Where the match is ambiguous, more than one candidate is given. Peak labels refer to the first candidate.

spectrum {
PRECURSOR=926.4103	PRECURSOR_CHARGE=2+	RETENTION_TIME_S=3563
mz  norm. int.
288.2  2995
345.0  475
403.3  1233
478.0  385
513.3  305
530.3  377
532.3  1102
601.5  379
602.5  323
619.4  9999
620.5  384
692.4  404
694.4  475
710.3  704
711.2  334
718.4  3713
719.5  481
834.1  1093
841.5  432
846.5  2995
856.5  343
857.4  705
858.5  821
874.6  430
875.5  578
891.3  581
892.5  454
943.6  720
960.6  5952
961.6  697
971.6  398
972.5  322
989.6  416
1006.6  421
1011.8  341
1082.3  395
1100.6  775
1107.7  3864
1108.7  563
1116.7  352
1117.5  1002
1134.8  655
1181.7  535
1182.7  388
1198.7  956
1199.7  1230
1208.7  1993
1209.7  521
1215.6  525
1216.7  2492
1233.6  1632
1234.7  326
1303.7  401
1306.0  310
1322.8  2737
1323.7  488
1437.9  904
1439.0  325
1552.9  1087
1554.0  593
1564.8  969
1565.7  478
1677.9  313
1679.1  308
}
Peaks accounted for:
ion	m/z
y2 +LR	288.2
y3 +D	403.3
y4 +E	532.3
y5 +S	619.4
y6 +V	718.4
y7 +Q	846.5
y8 +N	960.6
y9 +F	1107.7
y10 +T	1208.7
y11 +N	1322.8
y12 +D	1437.9
y13 +N(+0.98)	1552.9
y14²⁺ +N	834.1
b5	530.3
b9	1006.6
b11 +QV	1233.6
b14 +SED	1564.8
b15 +L	1677.9
y5-H2O	601.5
y8-NH3	943.6
b5-NH3	513.3
b8-H2O	874.6
b8-NH3	875.5
b9-NH3	989.6
b10-NH3	1117.5
b11-H2O	1215.6
b11-NH3	1216.7
b12-NH3	1303.7
y5 M+1	620.5
y8 M+1	961.6
y9 M+1	1108.7
y10 M+1	1209.7
b11 M+1	1234.7
y11 M+1	1323.7
y12 M+1	1439.0
y13 M+1	1554.0
b14 M+1	1565.7
b15 M+1	1679.1
Interpretation: ANNN(+0.98)DNTFNQVSEDLR
Reliability: weak, 40%
Also possible: ANN(+0.98)NDNTFNQVSEDLR, weak, 40%; AN(+0.98)NNDNTFNQVSEDLR, very weak, 15%
Positional isomers that this scan does not fully resolve.
Neutral mass: 1850.806 Da

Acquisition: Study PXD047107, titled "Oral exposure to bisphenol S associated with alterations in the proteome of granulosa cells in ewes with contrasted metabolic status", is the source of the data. Origin (species): Ovis aries. Sample conditions: strain: Ile-de-France; material: granulosa cells from preovulatory follicles; fraction: gel band 3. Proteolysis: trypsin. Run on LTQ Orbitrap Velos. Fragment m/z values are accurate only to about 0.5.